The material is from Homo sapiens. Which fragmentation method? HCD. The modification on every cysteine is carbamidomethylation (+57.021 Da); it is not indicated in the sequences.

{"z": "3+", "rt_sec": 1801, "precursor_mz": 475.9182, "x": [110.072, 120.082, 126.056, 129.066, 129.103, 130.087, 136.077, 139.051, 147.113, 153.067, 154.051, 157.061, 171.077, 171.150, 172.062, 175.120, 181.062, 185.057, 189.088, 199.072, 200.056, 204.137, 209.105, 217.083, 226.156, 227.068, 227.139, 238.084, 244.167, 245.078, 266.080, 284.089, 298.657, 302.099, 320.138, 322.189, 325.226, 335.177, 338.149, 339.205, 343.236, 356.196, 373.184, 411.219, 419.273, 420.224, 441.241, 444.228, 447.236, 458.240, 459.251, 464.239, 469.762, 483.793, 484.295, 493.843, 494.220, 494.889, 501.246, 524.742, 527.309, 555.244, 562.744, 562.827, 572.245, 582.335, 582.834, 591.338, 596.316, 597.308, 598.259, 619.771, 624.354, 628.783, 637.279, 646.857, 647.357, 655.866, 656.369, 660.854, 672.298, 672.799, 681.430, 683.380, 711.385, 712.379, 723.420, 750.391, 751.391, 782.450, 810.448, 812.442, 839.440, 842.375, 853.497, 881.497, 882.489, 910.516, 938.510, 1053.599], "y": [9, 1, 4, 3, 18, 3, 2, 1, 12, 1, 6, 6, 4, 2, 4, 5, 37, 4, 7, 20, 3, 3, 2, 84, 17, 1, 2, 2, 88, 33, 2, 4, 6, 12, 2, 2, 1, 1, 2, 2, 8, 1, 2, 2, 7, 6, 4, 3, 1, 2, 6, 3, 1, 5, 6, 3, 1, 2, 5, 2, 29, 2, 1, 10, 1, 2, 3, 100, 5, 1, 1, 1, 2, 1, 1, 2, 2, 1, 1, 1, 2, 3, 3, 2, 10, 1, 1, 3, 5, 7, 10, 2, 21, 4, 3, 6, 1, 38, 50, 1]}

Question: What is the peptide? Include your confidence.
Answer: DEGASERPLQVPK
Estimated confidence: 99%
Other candidates: none found

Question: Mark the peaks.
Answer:
* 147.113 = y1
* 244.167 = y2
* 343.236 = y3
* 681.430 = y6
* 419.273 = y7^2
* 483.793 = y8^2
* 527.309 = y9^2
* 562.827 = y10^2
* 591.338 = y11^2
* 655.866 = y12^2
* 245.078 = b2
* 302.099 = b3
* 842.375 = b8
* 129.103 = y1-H2O
* 130.087 = y1-NH3
* 226.156 = y2-H2O
* 227.139 = y2-NH3
* 325.226 = y3-H2O
* 582.335 = y11-H2O^2
* 646.857 = y12-H2O^2
* 227.068 = b2-H2O
* 284.089 = b3-H2O
* 217.083 = a2
* 129.066 = internal GA
* 339.205 = internal PLQ
* 373.184 = internal SER
* 484.295 = y8^2 isotope
* 647.357 = y12-H2O^2 isotope
* 656.369 = y12^2 isotope

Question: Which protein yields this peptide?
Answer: Inositol polyphosphate 5-phosphatase OCRL (OCRL, Q01968), residues 724 to 736.

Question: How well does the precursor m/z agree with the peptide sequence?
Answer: Since the calculated m/z is 475.9159, the error works out to +4.8 ppm.